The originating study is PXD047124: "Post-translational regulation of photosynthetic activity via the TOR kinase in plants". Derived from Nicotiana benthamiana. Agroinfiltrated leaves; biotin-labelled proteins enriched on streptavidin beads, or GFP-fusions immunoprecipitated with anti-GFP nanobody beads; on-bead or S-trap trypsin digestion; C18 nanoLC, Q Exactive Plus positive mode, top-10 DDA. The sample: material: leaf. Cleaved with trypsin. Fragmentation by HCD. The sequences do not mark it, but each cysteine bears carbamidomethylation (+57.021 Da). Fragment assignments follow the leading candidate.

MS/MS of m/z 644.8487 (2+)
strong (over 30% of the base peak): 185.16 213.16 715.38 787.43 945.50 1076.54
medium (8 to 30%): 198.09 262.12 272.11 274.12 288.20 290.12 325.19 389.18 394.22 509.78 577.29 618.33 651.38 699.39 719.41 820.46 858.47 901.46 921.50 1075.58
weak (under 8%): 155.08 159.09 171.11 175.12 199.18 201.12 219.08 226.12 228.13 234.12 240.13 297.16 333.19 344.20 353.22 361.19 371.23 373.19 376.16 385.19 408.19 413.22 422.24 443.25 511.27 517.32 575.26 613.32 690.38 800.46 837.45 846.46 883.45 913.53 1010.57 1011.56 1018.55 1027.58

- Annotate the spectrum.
  175.12,y1
288.20,y2
577.29,y5
690.38,y6
787.43,y7
394.22,y7++
858.47,y8
945.50,y9
1076.54,y10
213.16,b2
344.20,b3
413.22,b4-H2O
185.16,a2
201.12,internal-LS
219.08,internal-MS
272.11,internal-MSA-H2O
290.12,internal-MSA

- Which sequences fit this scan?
  VLMSAPLSSDLR
Match probability: 99%

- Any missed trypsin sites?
  No missed cleavages.

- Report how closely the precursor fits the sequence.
  The theoretical m/z is 644.8501, which gives an error of -2.2 ppm.

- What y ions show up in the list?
  y1, y2, y5, y6, y7, y8, y9 and y10.